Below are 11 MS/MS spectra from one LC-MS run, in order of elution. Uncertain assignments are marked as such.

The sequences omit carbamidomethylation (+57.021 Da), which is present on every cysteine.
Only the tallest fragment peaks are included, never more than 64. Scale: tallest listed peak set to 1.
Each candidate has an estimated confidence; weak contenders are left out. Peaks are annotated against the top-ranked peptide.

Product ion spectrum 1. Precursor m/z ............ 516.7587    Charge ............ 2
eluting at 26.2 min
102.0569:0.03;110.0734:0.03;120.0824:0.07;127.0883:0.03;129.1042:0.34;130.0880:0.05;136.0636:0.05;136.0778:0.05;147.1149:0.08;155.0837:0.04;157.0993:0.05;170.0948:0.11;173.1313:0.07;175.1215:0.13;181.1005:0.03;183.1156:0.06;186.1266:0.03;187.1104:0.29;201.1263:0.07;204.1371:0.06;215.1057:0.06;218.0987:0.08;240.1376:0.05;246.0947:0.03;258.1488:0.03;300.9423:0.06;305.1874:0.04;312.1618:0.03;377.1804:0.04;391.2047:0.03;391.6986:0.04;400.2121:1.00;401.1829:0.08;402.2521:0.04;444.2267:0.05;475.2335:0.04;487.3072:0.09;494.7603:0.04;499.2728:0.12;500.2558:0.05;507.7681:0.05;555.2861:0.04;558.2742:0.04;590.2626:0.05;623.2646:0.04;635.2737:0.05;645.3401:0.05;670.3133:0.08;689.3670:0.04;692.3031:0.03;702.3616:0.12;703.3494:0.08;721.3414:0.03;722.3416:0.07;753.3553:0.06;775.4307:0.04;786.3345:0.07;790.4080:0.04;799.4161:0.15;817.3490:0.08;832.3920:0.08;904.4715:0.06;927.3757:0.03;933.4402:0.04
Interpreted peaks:
102.0569,E immonium
173.1313,a2
175.1215,y1
183.1156,b2-18
201.1263,b2
312.1618,b3-18
475.2335,y4
590.2626,y5
703.3494,y6
832.3920,y7
933.4402,y8
Candidates:
* VTEIDN[+0.9840]QGR [75%]
* VTEIDNQ[+0.9840]GR [10%]
Positional isomers that this scan does not fully resolve.

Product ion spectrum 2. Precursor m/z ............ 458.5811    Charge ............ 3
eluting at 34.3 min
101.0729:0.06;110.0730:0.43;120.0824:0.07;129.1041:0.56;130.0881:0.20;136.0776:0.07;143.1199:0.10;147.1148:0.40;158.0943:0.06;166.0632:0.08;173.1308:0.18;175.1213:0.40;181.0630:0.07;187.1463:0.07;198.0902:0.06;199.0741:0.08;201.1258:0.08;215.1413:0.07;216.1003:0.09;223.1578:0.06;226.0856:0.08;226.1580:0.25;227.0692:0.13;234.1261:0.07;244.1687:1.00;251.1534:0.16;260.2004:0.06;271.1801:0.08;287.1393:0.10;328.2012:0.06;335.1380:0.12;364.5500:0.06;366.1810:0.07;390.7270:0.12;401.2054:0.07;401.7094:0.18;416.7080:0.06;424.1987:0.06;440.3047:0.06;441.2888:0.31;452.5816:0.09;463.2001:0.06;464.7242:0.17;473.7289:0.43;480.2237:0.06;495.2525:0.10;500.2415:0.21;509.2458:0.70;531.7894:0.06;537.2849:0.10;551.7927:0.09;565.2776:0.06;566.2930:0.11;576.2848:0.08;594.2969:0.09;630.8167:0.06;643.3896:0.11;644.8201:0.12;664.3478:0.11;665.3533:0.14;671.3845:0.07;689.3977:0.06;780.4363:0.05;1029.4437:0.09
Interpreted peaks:
101.0729,a1
110.0730,H immonium
129.1041,y1-18
130.0881,y1-17
147.1148,y1
216.1003,a2
223.1578,int. LH-28
226.0856,b2-18
226.1580,y2-18
227.0692,b2-17
244.1687,y2
251.1534,int. LH
287.1393,int. TNA
366.1810,b7^2
390.7270,y7^2
416.7080,b8^2
424.1987,int. HTNA
452.5816,precursor-18^3
463.2001,b5-18
464.7242,b9-18^2
473.7289,b9^2
500.2415,b10-18^2
509.2458,b10^2
576.2848,b6-18
594.2969,b6
643.3896,y6
780.4363,y7
Candidates:
* QDGPT[-18.0106]LHTNAIPK [80%]
* QD[-18.0106]GPTLHTNAIPK [5%]
Positional isomers that this scan does not fully resolve.

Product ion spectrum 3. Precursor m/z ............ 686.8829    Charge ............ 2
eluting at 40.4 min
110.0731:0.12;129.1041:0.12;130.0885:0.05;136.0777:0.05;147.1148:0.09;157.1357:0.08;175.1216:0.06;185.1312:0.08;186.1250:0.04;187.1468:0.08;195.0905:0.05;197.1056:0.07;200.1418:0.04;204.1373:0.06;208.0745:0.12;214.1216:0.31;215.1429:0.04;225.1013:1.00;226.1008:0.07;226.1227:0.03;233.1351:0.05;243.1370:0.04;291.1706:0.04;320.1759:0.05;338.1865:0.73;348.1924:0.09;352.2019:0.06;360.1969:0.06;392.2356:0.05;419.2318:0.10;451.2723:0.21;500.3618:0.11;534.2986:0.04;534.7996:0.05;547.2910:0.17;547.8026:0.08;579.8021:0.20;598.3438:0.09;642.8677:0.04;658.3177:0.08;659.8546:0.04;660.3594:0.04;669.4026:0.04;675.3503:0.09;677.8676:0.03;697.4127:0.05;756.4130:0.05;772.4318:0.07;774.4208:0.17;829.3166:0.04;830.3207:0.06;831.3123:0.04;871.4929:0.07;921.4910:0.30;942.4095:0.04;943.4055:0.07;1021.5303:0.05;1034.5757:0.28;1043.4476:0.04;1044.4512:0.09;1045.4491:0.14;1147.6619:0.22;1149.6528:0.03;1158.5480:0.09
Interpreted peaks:
110.0731,H immonium
129.1041,y1-18
130.0885,y1-17
147.1148,y1
186.1250,y2-18
197.1056,a2
204.1373,y2
225.1013,b2
291.1706,y3
320.1759,b3-18
338.1865,b3
348.1924,y4
419.2318,y5
451.2723,b4
547.2910,y7
598.3438,b5
642.8677,y13^2
658.3177,y8-17
675.3503,y8
677.8676,precursor-17^2
697.4127,b6
756.4130,y9-18
774.4208,y9
921.4910,y10
1034.5757,y11
1147.6619,y12
Candidates:
* SHLLFVQGAAGSGK as its M+1 isotope [99%]
PTMs: none
Monoisotopic mass: 1370.7306 Da
From protein: AAA family ATPase (MX635_07175, A0AAW8RDH5)
Location: 224-237
Species: Carnobacterium divergens

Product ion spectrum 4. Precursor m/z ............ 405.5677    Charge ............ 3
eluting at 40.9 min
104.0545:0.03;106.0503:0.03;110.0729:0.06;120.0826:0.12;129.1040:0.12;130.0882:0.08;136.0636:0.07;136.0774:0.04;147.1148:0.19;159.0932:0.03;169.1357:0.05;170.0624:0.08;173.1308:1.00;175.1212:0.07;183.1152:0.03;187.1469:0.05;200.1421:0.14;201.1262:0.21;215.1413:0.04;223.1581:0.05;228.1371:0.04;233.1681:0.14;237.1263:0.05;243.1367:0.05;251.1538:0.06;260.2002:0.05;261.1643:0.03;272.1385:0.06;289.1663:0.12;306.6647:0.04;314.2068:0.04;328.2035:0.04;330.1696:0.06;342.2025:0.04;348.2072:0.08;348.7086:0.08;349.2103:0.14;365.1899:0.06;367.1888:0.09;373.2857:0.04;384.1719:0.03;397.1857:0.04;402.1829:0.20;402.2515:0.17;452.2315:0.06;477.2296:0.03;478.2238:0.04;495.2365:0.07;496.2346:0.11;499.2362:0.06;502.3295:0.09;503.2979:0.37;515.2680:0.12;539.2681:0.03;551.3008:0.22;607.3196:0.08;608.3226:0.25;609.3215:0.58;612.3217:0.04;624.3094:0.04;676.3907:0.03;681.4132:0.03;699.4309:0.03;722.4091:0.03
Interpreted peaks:
110.0729,H immonium
136.0774,Y immonium
175.1212,y1
237.1263,a2
272.1385,y2-17
289.1663,y2
306.6647,b5^2
348.2072,int. HIP
384.1719,b3-18
402.1829,b3
402.2515,y3
503.2979,y4
515.2680,b4
612.3217,b5
681.4132,y6-18
699.4309,y6
Candidates:
* TYHIPVTINR as its M+1 isotope [99%]
PTMs: none
Monoisotopic mass: 1212.6615 Da
From protein: Glutamate-1-semialdehyde 2,1-aminomutase (hemL, A0A7Z8CYI1)
Location: 343-352
Species: Carnobacterium divergens

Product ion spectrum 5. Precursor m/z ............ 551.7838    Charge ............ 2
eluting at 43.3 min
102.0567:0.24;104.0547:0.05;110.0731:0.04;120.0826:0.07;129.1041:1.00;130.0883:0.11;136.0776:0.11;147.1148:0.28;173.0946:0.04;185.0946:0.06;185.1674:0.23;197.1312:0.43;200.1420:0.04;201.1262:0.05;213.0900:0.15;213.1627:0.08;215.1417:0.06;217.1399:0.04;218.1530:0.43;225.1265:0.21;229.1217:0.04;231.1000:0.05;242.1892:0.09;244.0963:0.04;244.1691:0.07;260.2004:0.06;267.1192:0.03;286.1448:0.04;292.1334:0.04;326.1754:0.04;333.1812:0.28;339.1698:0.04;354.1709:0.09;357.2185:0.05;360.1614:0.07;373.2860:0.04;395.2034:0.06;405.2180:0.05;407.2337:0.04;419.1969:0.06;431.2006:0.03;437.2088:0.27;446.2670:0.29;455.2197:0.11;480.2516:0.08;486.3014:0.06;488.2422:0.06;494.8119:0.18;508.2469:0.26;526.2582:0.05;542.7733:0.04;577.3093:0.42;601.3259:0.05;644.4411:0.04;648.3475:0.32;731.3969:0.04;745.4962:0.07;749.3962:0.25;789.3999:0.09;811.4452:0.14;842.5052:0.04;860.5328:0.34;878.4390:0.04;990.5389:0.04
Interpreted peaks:
102.0567,E immonium
104.0547,M immonium
129.1041,y1-18
130.0883,y1-17
147.1148,y1
173.0946,int. TA
197.1312,a2
200.1420,y2-18
201.1262,y2-17
213.0900,int. ET-18
218.1530,y2
225.1265,b2
229.1217,int. LD
231.1000,int. ET
326.1754,a3
333.1812,y3
354.1709,b3
360.1614,int. MLD
431.2006,int. AMLD
437.2088,b4-18
446.2670,y4
455.2197,b4
508.2469,b5-18
526.2582,b5
542.7733,precursor-18^2
577.3093,y5
648.3475,y6
749.3962,y7
878.4390,y8
Candidates:
* [-18.0106]-ELETAMLDAK [75%]

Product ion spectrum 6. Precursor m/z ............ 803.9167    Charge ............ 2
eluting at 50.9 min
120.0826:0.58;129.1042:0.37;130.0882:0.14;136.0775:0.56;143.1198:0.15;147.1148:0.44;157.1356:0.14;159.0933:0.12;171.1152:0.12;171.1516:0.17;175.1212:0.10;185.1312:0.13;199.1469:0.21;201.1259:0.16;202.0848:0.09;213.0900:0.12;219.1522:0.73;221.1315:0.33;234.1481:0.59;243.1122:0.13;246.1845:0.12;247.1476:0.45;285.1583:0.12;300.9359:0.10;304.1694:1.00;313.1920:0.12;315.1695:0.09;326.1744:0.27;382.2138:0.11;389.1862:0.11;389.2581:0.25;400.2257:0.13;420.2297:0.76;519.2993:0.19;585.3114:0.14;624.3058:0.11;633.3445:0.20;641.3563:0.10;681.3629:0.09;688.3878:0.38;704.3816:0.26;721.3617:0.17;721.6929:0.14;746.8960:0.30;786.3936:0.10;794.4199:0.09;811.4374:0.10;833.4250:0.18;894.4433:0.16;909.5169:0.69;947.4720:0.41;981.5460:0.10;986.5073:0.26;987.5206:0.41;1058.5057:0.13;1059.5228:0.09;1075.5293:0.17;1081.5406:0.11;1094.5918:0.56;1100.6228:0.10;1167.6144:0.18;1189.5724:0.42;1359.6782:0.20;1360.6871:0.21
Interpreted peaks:
120.0826,F immonium
129.1042,y1-18
130.0882,y1-17
143.1198,int. GL-28
147.1148,y1
159.0933,W immonium
171.1152,int. GL
219.1522,a2
234.1481,y2
243.1122,int. NQ
247.1476,b2
285.1583,int. GLN
304.1694,b3
420.2297,y3
519.2993,y4
633.3445,y5
704.3816,y6
833.4250,y7
947.4720,y8
1058.5057,y9-17
1075.5293,y9
1189.5724,y10
1359.6782,y12
1360.6871,y12 M+1
Candidates:
* VFGLNQNEANVWSK as its M+1 isotope [99%]
PTMs: none
Monoisotopic mass: 1604.7947 Da

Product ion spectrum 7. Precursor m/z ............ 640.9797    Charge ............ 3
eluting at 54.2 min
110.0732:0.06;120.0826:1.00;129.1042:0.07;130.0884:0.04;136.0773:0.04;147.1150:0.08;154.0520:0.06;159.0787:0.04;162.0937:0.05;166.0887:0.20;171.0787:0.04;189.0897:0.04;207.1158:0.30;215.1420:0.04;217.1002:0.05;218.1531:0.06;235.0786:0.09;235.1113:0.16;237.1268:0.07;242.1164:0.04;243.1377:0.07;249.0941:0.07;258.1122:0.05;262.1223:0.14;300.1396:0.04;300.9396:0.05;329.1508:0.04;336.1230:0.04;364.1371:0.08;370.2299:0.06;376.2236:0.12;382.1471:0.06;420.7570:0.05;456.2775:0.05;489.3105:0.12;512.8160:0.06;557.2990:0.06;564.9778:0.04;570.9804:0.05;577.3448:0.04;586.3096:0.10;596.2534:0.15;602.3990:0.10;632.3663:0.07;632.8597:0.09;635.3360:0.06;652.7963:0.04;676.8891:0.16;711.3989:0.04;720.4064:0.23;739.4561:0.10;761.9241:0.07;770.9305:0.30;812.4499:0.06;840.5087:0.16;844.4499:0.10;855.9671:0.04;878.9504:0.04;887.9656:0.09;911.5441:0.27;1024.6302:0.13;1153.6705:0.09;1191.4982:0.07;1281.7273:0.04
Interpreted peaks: nothing assigned
Candidates: unknown

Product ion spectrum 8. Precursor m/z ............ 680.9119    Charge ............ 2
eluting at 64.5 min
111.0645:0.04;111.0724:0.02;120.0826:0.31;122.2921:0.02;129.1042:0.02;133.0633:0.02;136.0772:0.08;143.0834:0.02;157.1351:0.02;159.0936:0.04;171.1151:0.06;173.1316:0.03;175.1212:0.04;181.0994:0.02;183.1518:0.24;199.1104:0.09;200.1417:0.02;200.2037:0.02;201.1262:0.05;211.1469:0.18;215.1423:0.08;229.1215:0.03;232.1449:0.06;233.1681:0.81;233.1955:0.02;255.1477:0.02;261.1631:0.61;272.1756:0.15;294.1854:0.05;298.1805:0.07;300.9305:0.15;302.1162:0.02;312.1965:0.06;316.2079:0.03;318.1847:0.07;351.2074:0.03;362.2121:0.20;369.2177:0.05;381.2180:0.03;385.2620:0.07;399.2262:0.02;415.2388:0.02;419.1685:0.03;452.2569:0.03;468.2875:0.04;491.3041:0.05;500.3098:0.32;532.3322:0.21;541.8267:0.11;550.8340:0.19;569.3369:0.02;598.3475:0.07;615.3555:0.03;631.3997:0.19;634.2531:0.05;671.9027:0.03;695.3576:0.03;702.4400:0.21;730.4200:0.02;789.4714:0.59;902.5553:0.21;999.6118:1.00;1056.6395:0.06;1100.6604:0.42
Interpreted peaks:
120.0826,F immonium
171.1151,int. AV
173.1316,int. LS-28
175.1212,y1
181.0994,int. TP-18
183.1518,int. PL-28
199.1104,int. TP
201.1262,int. LS
211.1469,int. PL
215.1423,int. IT
233.1681,a2
255.1477,y2-17
261.1631,b2
272.1756,y2
294.1854,int. ITP-18
298.1805,int. PLS
312.1965,int. ITP
318.1847,int. AVF
362.2121,b3
369.2177,int. PLSA
385.2620,y3
399.2262,int. TPLS
468.2875,int. PLSAV
491.3041,y9-18^2
500.3098,y9^2
532.3322,y4
541.8267,y10-18^2
550.8340,y10^2
615.3555,int. PLSAVF
631.3997,y5
671.9027,precursor-18^2
702.4400,y6
730.4200,b7
789.4714,y7
902.5553,y8
999.6118,y9
1100.6604,y10
Candidates:
* FITPLSAVFLPR [99%]
PTMs: none
Monoisotopic mass: 1359.7915 Da
Precursor error: +13.1 ppm
Specificity: one end was not made by the enzyme

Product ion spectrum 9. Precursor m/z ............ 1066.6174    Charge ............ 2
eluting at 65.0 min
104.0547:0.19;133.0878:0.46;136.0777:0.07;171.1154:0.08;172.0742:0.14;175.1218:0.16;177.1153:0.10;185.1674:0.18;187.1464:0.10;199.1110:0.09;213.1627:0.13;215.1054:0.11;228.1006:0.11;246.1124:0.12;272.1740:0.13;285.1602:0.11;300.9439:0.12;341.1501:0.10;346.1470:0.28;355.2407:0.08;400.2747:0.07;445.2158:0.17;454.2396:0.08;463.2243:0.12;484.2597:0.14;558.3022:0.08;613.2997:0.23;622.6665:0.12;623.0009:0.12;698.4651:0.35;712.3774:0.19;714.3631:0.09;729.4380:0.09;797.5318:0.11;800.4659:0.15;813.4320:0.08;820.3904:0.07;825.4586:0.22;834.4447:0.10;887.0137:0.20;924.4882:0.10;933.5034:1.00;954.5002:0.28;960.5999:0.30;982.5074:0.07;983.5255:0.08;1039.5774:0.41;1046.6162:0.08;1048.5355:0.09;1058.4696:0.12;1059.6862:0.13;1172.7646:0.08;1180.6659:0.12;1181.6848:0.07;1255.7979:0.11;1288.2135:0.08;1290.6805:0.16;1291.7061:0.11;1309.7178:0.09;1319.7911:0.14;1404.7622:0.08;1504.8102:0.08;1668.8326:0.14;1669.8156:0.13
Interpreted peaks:
104.0547,M immonium
136.0777,Y immonium
175.1218,y1
228.1006,b3-18
246.1124,b3
698.4651,y6
797.5318,y7
887.0137,y15^2
960.5999,y8
1172.7646,y10
1255.7979,y11-64
1319.7911,y11
Candidates:
* SASLPENIM[+15.9949]LVYVPIVLTR as its M+1 isotope [90%]
PTMs: oxidation on M9
Monoisotopic mass: 2130.1759 Da
From protein: Thiol reductant ABC exporter subunit CydC (cydC, A0A7Z8G5G8)
Location: 58-76
Species: Carnobacterium divergens

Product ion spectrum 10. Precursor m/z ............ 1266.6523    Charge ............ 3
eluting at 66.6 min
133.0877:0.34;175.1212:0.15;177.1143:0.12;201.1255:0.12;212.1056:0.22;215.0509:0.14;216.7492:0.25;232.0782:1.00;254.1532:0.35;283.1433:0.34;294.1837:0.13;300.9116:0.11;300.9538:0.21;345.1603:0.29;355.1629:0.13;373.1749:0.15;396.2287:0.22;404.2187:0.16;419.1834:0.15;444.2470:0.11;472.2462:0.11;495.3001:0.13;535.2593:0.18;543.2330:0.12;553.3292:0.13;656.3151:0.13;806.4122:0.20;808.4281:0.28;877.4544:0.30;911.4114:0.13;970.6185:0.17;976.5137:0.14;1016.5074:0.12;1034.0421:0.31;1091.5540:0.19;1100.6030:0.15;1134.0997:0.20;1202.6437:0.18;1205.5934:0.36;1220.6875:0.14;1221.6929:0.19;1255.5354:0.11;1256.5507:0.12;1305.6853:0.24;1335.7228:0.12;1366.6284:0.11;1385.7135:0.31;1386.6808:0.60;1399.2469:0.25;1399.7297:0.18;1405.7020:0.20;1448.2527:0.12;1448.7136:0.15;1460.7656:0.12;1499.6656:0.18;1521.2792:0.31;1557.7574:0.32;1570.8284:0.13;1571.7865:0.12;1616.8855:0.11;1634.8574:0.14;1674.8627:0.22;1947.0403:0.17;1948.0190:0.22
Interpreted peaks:
175.1212,y1
543.2330,b5
553.3292,y4
656.3151,b6
1202.6437,y22^2
1220.6875,y11
1221.6929,y11 M+1
1335.7228,y12
1521.2792,y27^2
1570.8284,y28^2
Candidates:
* MEPNALVFFDLDGTLLNQQSQVN[+0.9840]PEVASAIHQLR as its M+2 isotope [55%]

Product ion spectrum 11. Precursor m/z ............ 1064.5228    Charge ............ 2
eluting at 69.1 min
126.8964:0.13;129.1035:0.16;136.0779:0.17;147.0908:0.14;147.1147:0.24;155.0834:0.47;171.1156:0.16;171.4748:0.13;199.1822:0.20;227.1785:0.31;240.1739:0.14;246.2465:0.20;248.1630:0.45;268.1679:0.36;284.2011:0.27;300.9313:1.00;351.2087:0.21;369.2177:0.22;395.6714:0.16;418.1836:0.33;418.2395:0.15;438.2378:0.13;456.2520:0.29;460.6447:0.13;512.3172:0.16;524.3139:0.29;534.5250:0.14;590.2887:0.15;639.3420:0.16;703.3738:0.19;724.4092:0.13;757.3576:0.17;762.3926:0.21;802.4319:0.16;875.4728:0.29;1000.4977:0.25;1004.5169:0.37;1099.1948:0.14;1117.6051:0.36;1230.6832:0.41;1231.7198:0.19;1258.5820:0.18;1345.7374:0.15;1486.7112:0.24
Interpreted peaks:
129.1035,y1-18
136.0779,Y immonium
147.1147,y1
155.0834,b2
240.1739,a3
248.1630,y2
268.1679,b3
351.2087,b4-18
369.2177,b4
438.2378,b5-18
456.2520,b5
524.3139,y4
639.3420,y5
757.3576,b7
1486.7112,y12
Candidates:
* PGITSWDIEEFVDDYITK [99%]
PTMs: none
Monoisotopic mass: 2127.0048 Da
Precursor error: +12.3 ppm
From protein: Methionine aminopeptidase (map, A0A7Z8D0P1)
Location: 33-50
Species: Carnobacterium divergens

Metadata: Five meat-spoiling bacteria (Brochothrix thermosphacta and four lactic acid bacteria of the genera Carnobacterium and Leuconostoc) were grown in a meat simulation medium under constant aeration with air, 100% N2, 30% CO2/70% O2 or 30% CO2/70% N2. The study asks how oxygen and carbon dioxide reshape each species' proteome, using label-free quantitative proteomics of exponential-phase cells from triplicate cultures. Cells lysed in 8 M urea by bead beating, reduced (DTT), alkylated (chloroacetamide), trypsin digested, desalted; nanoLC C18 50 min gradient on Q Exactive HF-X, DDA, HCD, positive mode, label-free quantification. Sample conditions: material: bacterial cells; medium: meat simulation medium; time: exponential growth phase. The protease here was trypsin. Fragmentation was carried out by HCD, with Q Exactive HF-X as the instrument.